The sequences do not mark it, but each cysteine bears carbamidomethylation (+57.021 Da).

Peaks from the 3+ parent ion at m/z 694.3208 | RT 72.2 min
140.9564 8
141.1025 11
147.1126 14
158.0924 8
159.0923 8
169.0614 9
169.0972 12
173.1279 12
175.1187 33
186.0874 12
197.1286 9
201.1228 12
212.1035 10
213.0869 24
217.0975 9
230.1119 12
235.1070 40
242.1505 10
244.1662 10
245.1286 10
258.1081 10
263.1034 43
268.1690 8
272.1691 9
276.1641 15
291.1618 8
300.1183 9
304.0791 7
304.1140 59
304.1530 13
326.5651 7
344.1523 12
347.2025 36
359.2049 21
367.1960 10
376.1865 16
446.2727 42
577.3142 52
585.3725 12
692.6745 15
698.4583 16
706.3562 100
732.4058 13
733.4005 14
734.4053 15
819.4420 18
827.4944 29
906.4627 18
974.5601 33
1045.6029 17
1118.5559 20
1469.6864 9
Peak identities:
158.0924 y1-NH3
173.1279 internal LS-CO
175.1187 y1
201.1228 internal LS
213.0869 internal DP
230.1119 internal QE-CO
235.1070 a2
258.1081 internal QE
263.1034 b2
276.1641 y2
300.1183 internal PDS
347.2025 y3
376.1865 b3
446.2727 y4
577.3142 y5
706.3562 y6
819.4420 y7
906.4627 y8
1118.5559 y10
Leading candidate: DFLSQEGADPDSIEMVATR (confidence 99%)
Mods: none | Chemical formula: C87H137N23O34S | Precursor error: -0.6 ppm | Bond coverage: 11 of 18 | Protein's organism: Bos taurus | Observed mass: 2079.941 Da
Probable co-eluting peptide: ASGQAFELILSPR, 2+, precursor 694.88. Ions: y3 359.2049, y5 585.3725, y6 698.4583, y7 827.4944, y9 1045.6029

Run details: Species: Bos taurus. The sample: material: anterior pituitary; time: 21 weeks of age. The proteins underwent trypsin digestion. Run on Q Exactive HF, fragmented with HCD.